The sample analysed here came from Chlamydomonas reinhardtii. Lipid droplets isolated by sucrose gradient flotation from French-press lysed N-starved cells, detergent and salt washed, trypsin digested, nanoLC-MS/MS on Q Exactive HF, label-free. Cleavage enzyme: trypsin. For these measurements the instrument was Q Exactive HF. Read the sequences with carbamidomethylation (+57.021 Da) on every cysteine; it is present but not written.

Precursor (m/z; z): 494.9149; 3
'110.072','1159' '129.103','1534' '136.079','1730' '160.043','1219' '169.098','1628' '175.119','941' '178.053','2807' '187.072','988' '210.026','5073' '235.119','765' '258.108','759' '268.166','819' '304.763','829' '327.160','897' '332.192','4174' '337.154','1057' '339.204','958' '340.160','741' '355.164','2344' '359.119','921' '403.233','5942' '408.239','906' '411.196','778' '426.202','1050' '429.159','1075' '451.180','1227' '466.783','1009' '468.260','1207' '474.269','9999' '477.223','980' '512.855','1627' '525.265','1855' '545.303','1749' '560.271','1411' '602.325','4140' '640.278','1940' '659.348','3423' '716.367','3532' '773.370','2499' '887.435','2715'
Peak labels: {"y1-H2O": 129.103, "internal AP": 169.098, "b2": 187.072, "b3": 258.108, "internal PAV": 268.166, "y4": 332.192, "b4-H2O": 337.154, "internal APAV": 339.204, "b4": 355.164, "y5": 403.233, "b5": 426.202, "y6": 474.269, "b6": 525.265, "y7": 545.303, "y8": 602.325, "y9": 659.348, "y10": 716.367, "y13": 887.435}
Possible peptides: {"ADAPAVAGGGGGGAAAGAGK": "99%"}
Modifications: none
Molecular formula: C60H99N21O23
Theoretical neutral mass: 1481.7223 Da
Mass error: +0.4 ppm
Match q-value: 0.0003
Precursor neutral mass: 1481.723 Da
Order taken from the database: A1-D2, G17-K20